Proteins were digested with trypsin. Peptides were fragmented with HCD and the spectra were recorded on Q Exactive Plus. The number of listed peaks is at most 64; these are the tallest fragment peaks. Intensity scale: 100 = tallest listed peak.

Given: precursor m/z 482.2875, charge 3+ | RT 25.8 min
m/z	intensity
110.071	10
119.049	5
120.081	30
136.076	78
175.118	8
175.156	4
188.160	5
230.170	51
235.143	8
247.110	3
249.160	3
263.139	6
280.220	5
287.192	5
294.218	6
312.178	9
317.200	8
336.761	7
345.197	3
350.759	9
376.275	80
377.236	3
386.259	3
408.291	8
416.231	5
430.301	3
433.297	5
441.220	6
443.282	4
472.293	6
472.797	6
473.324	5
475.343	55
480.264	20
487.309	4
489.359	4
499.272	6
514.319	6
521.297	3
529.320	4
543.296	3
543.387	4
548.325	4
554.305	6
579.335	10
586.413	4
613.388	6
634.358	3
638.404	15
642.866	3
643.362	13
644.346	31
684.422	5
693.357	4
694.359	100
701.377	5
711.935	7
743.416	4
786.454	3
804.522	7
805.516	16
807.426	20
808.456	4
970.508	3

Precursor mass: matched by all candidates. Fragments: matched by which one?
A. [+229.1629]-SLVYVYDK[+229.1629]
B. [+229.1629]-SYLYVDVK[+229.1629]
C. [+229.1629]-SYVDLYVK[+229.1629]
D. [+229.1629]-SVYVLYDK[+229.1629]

[+229.1629]-SYVDLYVK[+229.1629], option C. Ion types: b and y; matched: 2 for A, 5 for B, 8 for C and 3 for D.

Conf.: high, 99%
Peak annotations:
- y1, 376.275
- y2, 475.343
- y3, 638.404
- b1, 317.200
- b2, 480.264
- b3, 579.335
- b4, 694.359
- b6, 970.508
- YV-CO internal, 235.143
- YV internal, 263.139
- Y immonium, 136.076
- tag ion, 230.170
Likely co-fragmented peptide: [+229.1629]-DALDVFIEHR [z=3] - y1 175.118, y2 312.178, b2 416.231, y3 441.220, b3 529.320, y4 554.305, b4 644.346, b5 743.416